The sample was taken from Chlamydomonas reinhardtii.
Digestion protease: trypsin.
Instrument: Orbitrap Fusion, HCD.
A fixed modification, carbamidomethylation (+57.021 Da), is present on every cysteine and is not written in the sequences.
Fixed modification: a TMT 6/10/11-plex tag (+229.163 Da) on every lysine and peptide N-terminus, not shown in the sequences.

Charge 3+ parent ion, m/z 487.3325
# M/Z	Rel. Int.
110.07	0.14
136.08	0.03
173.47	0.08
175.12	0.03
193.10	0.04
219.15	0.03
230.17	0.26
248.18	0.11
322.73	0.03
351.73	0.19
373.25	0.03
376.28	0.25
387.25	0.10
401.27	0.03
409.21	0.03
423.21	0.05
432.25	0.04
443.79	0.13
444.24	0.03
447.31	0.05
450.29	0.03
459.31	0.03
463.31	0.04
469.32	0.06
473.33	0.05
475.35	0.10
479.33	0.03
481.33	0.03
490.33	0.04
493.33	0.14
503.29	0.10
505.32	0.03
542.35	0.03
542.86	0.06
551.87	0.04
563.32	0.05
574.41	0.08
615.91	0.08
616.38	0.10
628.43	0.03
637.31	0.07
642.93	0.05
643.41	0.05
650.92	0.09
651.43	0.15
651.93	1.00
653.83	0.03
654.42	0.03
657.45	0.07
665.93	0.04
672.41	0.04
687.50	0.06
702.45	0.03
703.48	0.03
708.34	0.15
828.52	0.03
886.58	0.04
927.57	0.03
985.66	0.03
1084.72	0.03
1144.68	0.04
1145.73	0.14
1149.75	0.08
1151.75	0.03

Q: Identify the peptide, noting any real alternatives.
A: GKEIVVK [95%]

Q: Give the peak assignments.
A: 230.17 = cleaved tag, 376.28 = y1, 493.33 = b5++, 443.79 = b4++, 475.35 = y2, 387.25 = b3++, 574.41 = y3, 687.50 = y4, 542.86 = b6++, 886.58 = b4, 322.73 = b2++, 985.66 = b5, 481.33 = parent-H2O+++, 1084.72 = b6